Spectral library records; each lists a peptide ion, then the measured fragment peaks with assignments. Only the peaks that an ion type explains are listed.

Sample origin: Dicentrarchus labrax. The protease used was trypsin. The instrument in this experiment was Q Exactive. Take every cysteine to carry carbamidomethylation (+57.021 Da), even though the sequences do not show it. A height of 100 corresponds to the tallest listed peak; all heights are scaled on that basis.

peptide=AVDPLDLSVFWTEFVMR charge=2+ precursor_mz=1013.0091
mz=1115.534 | int=100 | ann=y8
mz=326.171 | int=99 | ann=int. DPL
mz=1301.635 | int=85 | ann=y10
mz=968.465 | int=44 | ann=y7
mz=1214.603 | int=43 | ann=y9
mz=441.198 | int=34 | ann=int. DPLD
mz=1529.746 | int=32 | ann=y12
mz=1414.715 | int=31 | ann=y11
mz=183.149 | int=26 | ann=int. PL-CO
mz=782.385 | int=24 | ann=y6
mz=552.297 | int=18 | ann=y4
mz=439.255 | int=15 | ann=int. PLDL
mz=211.144 | int=14 | ann=int. PL
mz=175.119 | int=14 | ann=y1
mz=286.139 | int=14 | ann=b3
mz=143.118 | int=14 | ann=a2
mz=681.339 | int=13 | ann=y5
mz=724.387 | int=12 | ann=b7
mz=1739.880 | int=12 | ann=y14
mz=171.113 | int=11 | ann=b2
mz=201.123 | int=10 | ann=int. LS
mz=306.159 | int=9 | ann=y2
mz=526.288 | int=9 | ann=int. PLDLS
mz=213.087 | int=8 | ann=int. DP
mz=405.227 | int=7 | ann=y3
mz=383.193 | int=7 | ann=b4
mz=173.128 | int=7 | ann=int. LS-CO
mz=1643.833 | int=6 | ann=y13 iso1
mz=811.420 | int=6 | ann=b8
mz=611.303 | int=5 | ann=b6
mz=1642.824 | int=5 | ann=y13
mz=229.118 | int=5 | ann=int. LD
mz=477.235 | int=4 | ann=int. TEFV
Conf.: 0.99